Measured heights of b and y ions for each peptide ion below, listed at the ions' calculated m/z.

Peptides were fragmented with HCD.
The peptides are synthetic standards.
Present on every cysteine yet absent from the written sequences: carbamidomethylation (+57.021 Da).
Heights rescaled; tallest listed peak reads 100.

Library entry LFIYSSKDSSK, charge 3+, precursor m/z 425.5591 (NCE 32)
147.113 = 11 "y(1)"
234.145 = 5 "y(2)"
261.160 = 38 "b(2)"
321.177 = 21 "y(3)"
326.169 = 3 "y(6)++"
369.685 = 14 "y(7)++"
436.204 = 23 "y(4)"
451.217 = 40 "y(8)++"
507.759 = 13 "y(9)++"
564.299 = 11 "y(5)"
651.331 = 29 "y(6)"
738.363 = 99 "y(7)"
901.426 = 100 "y(8)"
1014.510 = 3 "y(9)"

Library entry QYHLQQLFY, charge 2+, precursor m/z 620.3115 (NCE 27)
182.081 = 48 "y(1)"
292.129 = 3 "b(2)"
329.150 = 64 "y(2)"
335.669 = 3 "b(5)++"
399.698 = 38 "b(6)++"
429.188 = 10 "b(3)"
456.240 = 23 "b(7)++"
542.272 = 12 "b(4)"
670.331 = 30 "b(5)"
798.389 = 88 "b(6)"
911.473 = 100 "b(7)"
1058.542 = 22 "b(8)"

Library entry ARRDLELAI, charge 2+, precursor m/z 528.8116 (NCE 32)
132.102 = 22 "y(1)"
203.139 = 31 "y(2)"
250.140 = 39 "b(4)++"
306.682 = 8 "b(5)++"
316.223 = 6 "y(3)"
371.204 = 100 "b(6)++"
384.247 = 3 "b(3)"
427.746 = 47 "b(7)++"
463.264 = 64 "b(8)++"
499.274 = 11 "b(4)"
558.350 = 3 "y(5)"
741.400 = 6 "b(6)"
829.478 = 6 "y(7)"

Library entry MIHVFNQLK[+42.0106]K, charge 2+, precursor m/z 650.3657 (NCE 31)
147.113 = 15 "y(1)"
245.132 = 3 "b(2)"
317.218 = 34 "y(2)"
382.191 = 66 "b(3)"
430.302 = 9 "y(3)"
435.718 = 1 "b(7)++"
481.259 = 18 "b(4)"
528.303 = 100 "y(8)++"
558.361 = 4 "y(4)"
584.846 = 9 "y(9)++"
628.328 = 5 "b(5)"
672.404 = 15 "y(5)"
742.370 = 5 "b(6)"
819.472 = 67 "y(6)"
870.429 = 11 "b(7)"
918.541 = 48 "y(7)"
983.513 = 11 "b(8)"
1055.600 = 22 "y(8)"
1153.619 = 4 "b(9)"

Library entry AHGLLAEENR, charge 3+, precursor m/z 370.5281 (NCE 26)
175.119 = 20 "y(1)"
209.103 = 21 "b(2)"
266.125 = 42 "b(3)"
289.162 = 53 "y(2)"
309.646 = 3 "y(5)++"
379.209 = 72 "b(4)"
418.204 = 93 "y(3)"
492.293 = 80 "b(5)"
547.247 = 100 "y(4)"
563.330 = 38 "b(6)"
618.284 = 45 "y(5)"
692.373 = 5 "b(7)"